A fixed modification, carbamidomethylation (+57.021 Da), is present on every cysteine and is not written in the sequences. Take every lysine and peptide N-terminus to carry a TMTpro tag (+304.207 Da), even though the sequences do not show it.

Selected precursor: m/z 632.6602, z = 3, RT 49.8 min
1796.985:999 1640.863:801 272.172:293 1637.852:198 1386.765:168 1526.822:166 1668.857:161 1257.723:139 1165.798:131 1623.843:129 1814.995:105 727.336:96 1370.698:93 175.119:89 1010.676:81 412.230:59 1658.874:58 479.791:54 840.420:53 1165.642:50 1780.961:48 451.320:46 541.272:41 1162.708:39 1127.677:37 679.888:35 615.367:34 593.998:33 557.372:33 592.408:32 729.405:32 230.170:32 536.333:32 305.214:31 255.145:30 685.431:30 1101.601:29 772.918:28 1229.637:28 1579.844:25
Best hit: RIQQQLGEEAS[Phospho]PR, confident, 99%
Molecular formula: C70[13C]7H132N23[15N]2O28P
Calculated mass: 1894.9587 Da
Error: +0.0 ppm
Source protein: Rho guanine nucleotide exchange factor 40 (Arhgef40, Q3UPH7)
Position in protein: 949-961
Residues the ladder does not order: R1-Q5, G7-E8
Annotation:
175.119: y1
255.145: y2-NH3
272.172: y2
305.214: tag ion
412.230: y4-H3PO4
479.791: b5^2+
536.333: b6^2+
541.272: y5-H3PO4
557.372: b2-NH3
685.431: b3-NH3
727.336: y7-H3PO4
729.405: b10^2+
840.420: y8-H3PO4
1257.723: b8
1386.765: b9
1526.822: b11-H3PO4

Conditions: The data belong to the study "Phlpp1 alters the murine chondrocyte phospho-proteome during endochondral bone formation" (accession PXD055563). The sample was prepared from Mus musculus. The sample: material: chondrocytes; extract: phosphopeptide enriched (Fe-NTA); fraction: 04. enzyme=trypsin. Recorded on Orbitrap Fusion Lumos.